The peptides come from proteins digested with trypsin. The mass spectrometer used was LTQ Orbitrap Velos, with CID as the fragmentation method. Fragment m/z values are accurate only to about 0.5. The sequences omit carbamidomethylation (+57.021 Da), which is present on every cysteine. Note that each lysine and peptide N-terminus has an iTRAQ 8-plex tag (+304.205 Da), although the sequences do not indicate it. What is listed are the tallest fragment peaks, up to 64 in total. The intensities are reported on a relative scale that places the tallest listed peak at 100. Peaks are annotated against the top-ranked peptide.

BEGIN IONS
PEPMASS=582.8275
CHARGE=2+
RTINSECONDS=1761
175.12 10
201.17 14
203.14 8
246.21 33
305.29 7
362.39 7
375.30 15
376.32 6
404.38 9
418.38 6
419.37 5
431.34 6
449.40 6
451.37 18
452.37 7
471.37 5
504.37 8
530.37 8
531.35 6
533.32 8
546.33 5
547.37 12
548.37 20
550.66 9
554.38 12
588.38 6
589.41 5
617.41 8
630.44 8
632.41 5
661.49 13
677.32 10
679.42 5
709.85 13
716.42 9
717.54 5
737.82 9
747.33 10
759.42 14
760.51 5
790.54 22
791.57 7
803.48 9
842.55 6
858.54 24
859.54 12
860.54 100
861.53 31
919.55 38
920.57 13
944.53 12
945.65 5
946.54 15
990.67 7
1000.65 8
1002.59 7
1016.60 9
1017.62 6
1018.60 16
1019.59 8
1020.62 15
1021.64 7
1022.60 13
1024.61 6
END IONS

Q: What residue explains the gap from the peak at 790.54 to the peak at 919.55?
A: Here the gap is 129.01, a match for glutamate (E) with its residue mass of 129.04.

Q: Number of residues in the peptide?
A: Residues: 8.

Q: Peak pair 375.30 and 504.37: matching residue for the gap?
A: Subtraction gives 129.07, which matches the residue mass of glutamate (E) (129.04).

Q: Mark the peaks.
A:
175.12: y1
246.21: y2
362.39: b1
375.30: y3
431.34: b2-H2O
449.40: b2
504.37: y4
530.37: b3-H2O
548.37: b3
617.41: y5
661.49: b4
716.42: y6
790.54: b5
791.57: b5 isotope
803.48: y7
919.55: b6
920.57: b6 isotope
990.67: b7

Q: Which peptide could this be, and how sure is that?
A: GSVLEEAR
Conf.: 99%
Next best: none

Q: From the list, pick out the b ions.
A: b1, b2, b3, b4, b5, b6 and b7.